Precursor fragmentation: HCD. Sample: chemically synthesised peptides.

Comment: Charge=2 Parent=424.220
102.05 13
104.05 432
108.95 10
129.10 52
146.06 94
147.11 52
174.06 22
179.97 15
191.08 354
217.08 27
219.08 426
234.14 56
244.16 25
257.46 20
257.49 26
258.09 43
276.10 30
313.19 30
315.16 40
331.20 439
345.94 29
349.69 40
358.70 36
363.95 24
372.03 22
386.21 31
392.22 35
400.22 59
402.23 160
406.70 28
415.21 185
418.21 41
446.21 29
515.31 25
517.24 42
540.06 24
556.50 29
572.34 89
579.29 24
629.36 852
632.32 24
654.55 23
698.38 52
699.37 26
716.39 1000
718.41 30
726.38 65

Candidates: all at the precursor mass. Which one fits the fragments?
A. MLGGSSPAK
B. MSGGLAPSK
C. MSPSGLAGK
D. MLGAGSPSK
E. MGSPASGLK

Choose B, MSGGLAPSK.

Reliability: 0.99
Peak annotations:
104.05 Imm-M
129.10 y1-H2O
147.11 y1
191.08 a2
219.08 b2
234.14 y2
258.09 b3-H2O
276.10 b3
313.19 y3-H2O
315.16 SGGL internal
331.20 y3
349.69 y8-H2O²⁺
358.70 y8²⁺
402.23 y4
415.21 prec-H2O²⁺
418.21 a5
446.21 b5
515.31 y5
517.24 b6
572.34 y6
629.36 y7
698.38 y8-H2O
699.37 y8-NH3
716.39 y8